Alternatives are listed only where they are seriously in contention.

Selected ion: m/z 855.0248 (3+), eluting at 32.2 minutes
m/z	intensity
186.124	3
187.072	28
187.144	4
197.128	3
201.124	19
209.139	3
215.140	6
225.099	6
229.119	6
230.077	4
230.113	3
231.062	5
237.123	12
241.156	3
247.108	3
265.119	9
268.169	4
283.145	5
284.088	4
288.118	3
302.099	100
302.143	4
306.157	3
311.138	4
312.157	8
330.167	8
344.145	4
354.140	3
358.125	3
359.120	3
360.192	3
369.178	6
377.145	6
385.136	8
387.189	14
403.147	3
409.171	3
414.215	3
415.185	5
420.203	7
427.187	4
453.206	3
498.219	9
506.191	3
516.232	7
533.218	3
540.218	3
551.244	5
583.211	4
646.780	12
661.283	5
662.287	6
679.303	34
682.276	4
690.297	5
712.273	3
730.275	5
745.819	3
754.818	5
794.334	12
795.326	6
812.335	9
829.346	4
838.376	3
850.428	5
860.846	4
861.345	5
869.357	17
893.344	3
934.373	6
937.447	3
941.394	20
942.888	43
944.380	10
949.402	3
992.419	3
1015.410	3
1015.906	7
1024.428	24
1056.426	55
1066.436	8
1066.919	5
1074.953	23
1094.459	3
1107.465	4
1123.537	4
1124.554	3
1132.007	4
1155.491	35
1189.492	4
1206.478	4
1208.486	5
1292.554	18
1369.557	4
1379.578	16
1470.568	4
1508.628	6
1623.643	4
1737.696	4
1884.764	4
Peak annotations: 306.157 -> y(2) | 420.203 -> y(3) | 551.244 -> y(4) | 794.334 -> y(6) | 941.394 -> y(7) | 1056.426 -> y(8) | 1155.491 -> y(9) | 1292.554 -> y(10) | 646.780 -> y(10)^2+ | 1379.578 -> y(11) | 690.297 -> y(11)^2+ | 1508.628 -> y(12) | 754.818 -> y(12)^2+ | 1623.643 -> y(13) | 812.335 -> y(13)^2+ | 1737.696 -> y(14) | 869.357 -> y(14)^2+ | 1024.428 -> y(16)^2+ | 1074.953 -> y(17)^2+ | 187.072 -> b(2) | 302.099 -> b(3) | 415.185 -> b(4) | 516.232 -> b(5) | 679.303 -> b(6) | 1884.764 -> b(16) | 942.888 -> b(16)^2+ | 662.287 -> y(5)-17 | 860.846 -> y(14)-17^2+ | 1015.410 -> y(16)-18^2+ | 1015.906 -> y(16)-17^2+ | 1066.436 -> y(17)-17^2+ | 284.088 -> b(3)-18 | 498.219 -> b(5)-18 | 661.283 -> b(6)-18 | 745.819 -> b(13)-17^2+ | 934.373 -> b(16)-17^2+ | 387.189 -> a(4) | 187.144 -> internal LT-28 | 197.128 -> internal LT-18 | 201.124 -> internal DL-28 | 215.140 -> internal LT | 225.099 -> internal SH | 229.119 -> internal DL | 230.077 -> internal ND | 231.062 -> internal DD | 237.123 -> internal TY-28 | 247.108 -> internal TY-18 | 265.119 -> internal TY | 283.145 -> internal YF-28 | 311.138 -> internal YF | 312.157 -> internal DLT-18 | 330.167 -> internal DLT | 344.145 -> internal DDL | 354.140 -> internal ESH | 359.120 -> internal NDE | 377.145 -> internal FND | 506.191 -> internal FNDE | 861.345 -> y(14)-17^2+ iso1
Shortlist:
#1 ADDLTYFNDESHVDFDQMNMR: very high
Modifications: none
Precursor error: +3.8 ppm
Share of listed intensity explained: 81%
Cleavages seen: 18 of 20
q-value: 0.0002
Residues whose order the peaks leave open: A1-D2, M20-R21

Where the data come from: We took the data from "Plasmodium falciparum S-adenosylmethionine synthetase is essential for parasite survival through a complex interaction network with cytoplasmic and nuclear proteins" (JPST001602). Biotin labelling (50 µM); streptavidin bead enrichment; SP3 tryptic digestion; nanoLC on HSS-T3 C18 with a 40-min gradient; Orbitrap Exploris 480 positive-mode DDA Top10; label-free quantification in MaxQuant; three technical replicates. Conditions of this sample: organism: Plasmodium falciparum; strain: NF54; extract: streptavidin pull-down of biotinylated proteins; method: nanoLC-MS/MS Orbitrap Exploris 480 DDA positive mode. The peptides result from digestion with trypsin. Acquired with HCD fragmentation.